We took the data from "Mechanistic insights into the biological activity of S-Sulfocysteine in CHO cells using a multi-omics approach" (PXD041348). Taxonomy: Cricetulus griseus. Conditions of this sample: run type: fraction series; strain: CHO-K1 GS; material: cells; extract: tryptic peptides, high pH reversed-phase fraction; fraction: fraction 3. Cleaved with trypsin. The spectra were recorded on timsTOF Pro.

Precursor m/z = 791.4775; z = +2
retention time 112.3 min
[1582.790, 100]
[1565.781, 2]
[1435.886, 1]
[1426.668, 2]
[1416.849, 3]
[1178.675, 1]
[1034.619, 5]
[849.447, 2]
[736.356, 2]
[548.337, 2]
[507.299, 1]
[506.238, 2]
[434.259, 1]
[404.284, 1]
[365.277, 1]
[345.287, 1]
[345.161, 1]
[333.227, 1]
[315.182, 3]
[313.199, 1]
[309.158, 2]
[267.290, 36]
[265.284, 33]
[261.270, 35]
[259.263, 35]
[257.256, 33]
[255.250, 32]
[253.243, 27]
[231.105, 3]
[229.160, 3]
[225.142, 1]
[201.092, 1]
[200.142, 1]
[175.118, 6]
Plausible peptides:
  [+304.2071]-VGSPPLEK[+304.2071]F - 0.60
  other - 0.40
Fragment ions: 1034.619 (y6), 548.337 (b3), 1178.675 (y8), 404.284 (b1)